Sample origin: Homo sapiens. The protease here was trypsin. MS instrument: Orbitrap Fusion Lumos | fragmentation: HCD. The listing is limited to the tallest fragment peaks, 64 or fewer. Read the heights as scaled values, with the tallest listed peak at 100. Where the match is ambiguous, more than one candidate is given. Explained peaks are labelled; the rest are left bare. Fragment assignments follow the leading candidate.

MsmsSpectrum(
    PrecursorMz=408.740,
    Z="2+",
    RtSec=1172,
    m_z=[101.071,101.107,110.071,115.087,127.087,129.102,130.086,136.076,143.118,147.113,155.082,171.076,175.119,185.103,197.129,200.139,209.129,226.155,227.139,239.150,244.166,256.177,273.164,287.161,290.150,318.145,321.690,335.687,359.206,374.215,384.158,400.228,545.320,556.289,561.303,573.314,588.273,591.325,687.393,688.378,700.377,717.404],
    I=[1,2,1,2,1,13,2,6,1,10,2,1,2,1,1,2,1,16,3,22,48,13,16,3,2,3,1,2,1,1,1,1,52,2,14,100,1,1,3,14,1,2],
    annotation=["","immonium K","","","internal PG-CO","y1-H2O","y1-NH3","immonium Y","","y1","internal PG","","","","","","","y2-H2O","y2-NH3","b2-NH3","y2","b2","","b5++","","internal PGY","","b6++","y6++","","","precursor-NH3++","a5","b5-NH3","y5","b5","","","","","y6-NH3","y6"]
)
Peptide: VRPGYPK
P(correct): 90%
Chemical formula: C38H61N11O9
Calculated monoisotopic mass: 815.4654 Da
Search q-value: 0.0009
From protein: Vitronectin (VTN, P04004)
Location: 188-194
Protein's organism: Homo sapiens
Neutral mass: 815.465 Da
Specificity: one end was not made by the enzyme